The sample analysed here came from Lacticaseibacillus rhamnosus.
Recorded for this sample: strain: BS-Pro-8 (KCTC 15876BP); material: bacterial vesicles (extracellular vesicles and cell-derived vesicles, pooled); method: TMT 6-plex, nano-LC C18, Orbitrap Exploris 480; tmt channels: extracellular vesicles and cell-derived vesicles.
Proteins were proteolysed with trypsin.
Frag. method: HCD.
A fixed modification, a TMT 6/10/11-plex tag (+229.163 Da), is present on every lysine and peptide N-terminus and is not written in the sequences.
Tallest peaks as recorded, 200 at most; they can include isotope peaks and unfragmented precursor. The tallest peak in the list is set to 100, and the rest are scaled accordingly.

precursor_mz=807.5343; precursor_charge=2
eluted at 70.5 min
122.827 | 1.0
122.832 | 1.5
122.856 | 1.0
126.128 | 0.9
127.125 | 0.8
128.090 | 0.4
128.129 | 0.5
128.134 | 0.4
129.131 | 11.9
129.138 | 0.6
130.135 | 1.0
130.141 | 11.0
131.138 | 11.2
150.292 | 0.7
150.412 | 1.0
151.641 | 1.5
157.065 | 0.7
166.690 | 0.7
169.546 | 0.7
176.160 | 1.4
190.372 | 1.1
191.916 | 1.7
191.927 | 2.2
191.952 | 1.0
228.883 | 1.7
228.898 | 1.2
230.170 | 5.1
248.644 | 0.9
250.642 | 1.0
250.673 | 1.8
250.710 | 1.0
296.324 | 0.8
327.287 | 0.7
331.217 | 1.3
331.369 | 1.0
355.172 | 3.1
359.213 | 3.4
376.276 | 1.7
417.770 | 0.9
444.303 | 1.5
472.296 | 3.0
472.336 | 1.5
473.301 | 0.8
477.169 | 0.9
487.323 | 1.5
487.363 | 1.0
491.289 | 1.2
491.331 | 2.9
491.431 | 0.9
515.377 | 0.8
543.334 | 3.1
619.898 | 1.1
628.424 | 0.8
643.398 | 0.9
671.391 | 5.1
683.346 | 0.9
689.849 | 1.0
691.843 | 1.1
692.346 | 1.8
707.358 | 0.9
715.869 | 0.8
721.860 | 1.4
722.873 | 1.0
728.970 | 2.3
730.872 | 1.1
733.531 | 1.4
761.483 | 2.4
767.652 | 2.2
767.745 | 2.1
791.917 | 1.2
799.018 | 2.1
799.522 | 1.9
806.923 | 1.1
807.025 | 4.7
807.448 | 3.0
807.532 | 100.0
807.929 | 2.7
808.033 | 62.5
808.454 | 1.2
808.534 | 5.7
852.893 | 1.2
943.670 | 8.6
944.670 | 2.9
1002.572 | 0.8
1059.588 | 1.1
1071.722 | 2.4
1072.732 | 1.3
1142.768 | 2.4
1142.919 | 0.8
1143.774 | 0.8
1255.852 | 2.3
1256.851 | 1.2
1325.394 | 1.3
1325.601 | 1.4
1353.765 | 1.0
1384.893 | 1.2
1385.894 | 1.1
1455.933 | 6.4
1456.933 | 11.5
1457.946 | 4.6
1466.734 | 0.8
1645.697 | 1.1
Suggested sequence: ELAQPLKK
Confidence: 0.99
PTMs: only the fixed ones
Theoretical neutral mass: 1613.0485 Da
Intensity explained: 71%
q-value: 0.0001
Order taken from the database: P5-L6
Interpreted peaks:
126.128	reporter ion
127.125	reporter ion
128.129	reporter ion
128.134	reporter ion
129.131	reporter ion
129.138	reporter ion
130.135	reporter ion
130.141	reporter ion
131.138	reporter ion
230.170	tag ion
331.217	a1
359.213	b1
376.276	y1
444.303	a2
472.296	b2
472.336	y4^2
473.301	b2 iso1
543.334	b3
619.898	b7^2
628.424	y7^2
643.398	a4
671.391	b4
733.531	y2
799.018	precursor-17^2
799.522	precursor-17^2 iso1
807.532	precursor^2
808.033	precursor^2 iso1
808.534	precursor^2 iso2
943.670	y4
944.670	y4 iso1
1071.722	y5
1072.732	y5 iso1
1142.768	y6
1143.774	y6 iso1
1255.852	y7
1256.851	y7 iso1